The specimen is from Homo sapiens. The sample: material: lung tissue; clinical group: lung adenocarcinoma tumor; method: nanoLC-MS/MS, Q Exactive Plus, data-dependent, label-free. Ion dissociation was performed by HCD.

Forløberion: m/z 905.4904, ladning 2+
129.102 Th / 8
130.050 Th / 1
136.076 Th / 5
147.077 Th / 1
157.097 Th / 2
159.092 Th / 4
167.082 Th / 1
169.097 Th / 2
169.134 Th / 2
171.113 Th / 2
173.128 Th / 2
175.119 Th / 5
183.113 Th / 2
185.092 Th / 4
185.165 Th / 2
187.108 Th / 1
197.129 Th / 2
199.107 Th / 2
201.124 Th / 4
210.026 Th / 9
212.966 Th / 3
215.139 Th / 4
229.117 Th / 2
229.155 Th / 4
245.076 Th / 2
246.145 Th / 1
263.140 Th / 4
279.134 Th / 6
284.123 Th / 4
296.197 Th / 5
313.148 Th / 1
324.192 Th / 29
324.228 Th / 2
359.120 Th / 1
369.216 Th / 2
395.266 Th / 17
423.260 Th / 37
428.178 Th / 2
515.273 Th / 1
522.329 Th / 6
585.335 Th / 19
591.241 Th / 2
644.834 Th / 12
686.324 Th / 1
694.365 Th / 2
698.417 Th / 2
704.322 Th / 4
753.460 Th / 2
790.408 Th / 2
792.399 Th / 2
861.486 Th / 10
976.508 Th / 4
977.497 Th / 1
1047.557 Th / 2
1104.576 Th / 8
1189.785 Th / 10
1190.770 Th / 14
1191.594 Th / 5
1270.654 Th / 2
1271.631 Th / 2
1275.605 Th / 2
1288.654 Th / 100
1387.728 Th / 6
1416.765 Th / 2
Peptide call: (pyro)-QVIVVPSGADYIPALER, very high
Modified residues: cyclisation to pyroglutamate on the N-terminus; Calculated monoisotopic mass: 1808.9672 Da; Share of listed intensity explained: 73%; Cleavages seen: 11 of 16
What each peak is:
  136.08 immonium Y
  157.10 internal PS-CO
  167.08 internal PS-H2O
  169.10 internal PA
  169.13 internal VP-CO
  175.12 y1
  183.11 a2
  185.09 internal PS
  197.13 internal VP
  296.20 a3
  324.19 b3
  395.27 a4
  423.26 b4
  428.18 internal PSGAD
  515.27 y9-H2O²⁺
  522.33 b5
  585.34 y5
  591.24 internal PSGADY
  644.83 y12²⁺
  694.37 y13²⁺
  698.42 y6
  861.49 y7
  976.51 y8
  1047.56 y9
  1104.58 y10
  1191.59 y11
  1270.65 y12-H2O
  1271.63 y12-NH3
  1288.65 y12
  1387.73 y13